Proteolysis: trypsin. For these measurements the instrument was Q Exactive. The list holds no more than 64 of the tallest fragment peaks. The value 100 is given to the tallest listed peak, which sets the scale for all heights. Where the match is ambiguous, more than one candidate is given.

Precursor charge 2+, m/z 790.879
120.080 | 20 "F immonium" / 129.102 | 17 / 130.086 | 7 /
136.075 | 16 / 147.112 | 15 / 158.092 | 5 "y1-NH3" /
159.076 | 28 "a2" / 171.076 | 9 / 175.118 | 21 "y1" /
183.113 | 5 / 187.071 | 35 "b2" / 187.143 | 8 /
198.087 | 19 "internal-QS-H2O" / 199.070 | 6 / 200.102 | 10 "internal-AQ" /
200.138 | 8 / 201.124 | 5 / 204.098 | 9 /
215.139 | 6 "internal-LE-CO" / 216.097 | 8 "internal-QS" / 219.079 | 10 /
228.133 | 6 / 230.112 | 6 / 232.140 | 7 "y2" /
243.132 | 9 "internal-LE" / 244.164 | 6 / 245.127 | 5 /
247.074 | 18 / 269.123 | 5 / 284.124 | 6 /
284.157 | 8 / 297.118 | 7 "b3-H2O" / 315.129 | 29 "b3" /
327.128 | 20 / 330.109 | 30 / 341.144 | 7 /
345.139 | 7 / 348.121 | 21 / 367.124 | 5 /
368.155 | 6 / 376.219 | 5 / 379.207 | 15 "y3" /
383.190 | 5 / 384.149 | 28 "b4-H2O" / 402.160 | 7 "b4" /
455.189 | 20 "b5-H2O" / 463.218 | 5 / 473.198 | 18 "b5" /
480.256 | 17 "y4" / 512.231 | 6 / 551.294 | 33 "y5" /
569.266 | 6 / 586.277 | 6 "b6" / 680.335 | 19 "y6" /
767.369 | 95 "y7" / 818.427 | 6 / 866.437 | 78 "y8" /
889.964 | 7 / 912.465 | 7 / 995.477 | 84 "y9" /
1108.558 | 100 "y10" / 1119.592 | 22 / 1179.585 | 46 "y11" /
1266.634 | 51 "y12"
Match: DAQSALEVSEATFGR, probability 99%
Modified residues: none | Molecular formula: C66H105N19O26 | Theoretical neutral mass: 1579.7478 Da | Share of listed intensity explained: 71% | Cleavages seen: 13 of 14 | Order taken from the database: D1-A2